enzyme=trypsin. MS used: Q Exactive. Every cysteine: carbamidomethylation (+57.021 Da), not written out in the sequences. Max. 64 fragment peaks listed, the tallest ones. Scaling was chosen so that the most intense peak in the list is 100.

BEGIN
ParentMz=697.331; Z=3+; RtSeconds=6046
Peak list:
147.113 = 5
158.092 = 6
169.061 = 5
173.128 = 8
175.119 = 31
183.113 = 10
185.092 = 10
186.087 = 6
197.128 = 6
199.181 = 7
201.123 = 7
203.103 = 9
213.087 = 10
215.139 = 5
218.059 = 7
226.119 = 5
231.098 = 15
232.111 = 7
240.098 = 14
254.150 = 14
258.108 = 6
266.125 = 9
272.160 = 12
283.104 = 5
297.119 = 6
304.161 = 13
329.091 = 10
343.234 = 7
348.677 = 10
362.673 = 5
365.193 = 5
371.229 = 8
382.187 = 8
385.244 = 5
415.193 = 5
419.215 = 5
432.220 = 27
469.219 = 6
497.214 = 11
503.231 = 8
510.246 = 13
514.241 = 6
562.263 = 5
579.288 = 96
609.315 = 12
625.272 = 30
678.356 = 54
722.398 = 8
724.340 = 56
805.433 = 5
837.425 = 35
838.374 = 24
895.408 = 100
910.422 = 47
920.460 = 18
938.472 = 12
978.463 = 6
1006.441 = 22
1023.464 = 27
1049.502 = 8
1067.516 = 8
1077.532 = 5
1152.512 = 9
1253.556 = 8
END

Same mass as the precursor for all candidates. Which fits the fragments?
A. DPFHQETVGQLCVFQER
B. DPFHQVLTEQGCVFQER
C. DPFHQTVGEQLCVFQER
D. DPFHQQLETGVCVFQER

DPFHQVLTEQGCVFQER, choice B.

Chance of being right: 0.99
Labelled peaks:
158.092 → y1-NH3
175.119 → y1
185.092 → a2
186.087 → QG internal
197.128 → LT-H2O internal
203.103 → TE-CO internal
213.087 → b2
215.139 → LT internal
218.059 → GC internal
231.098 → TE internal
240.098 → EQ-H2O internal
258.108 → EQ internal
266.125 → HQ internal
304.161 → y2
362.673 → b6++
365.193 → HQV internal
382.187 → PFH internal
415.193 → y3-NH3
419.215 → b7++
432.220 → y3
469.219 → a4
497.214 → b4
503.231 → y8-H2O++
510.246 → PFHQ internal
562.263 → y4-NH3
579.288 → y4
609.315 → PFHQV internal
625.272 → b5
678.356 → y5
722.398 → PFHQVL internal
724.340 → b6
837.425 → b7
895.408 → y7
920.460 → b8-H2O
938.472 → b8
1006.441 → y8-NH3
1023.464 → y8
1049.502 → b9-H2O
1067.516 → b9
1152.512 → y9
1253.556 → y10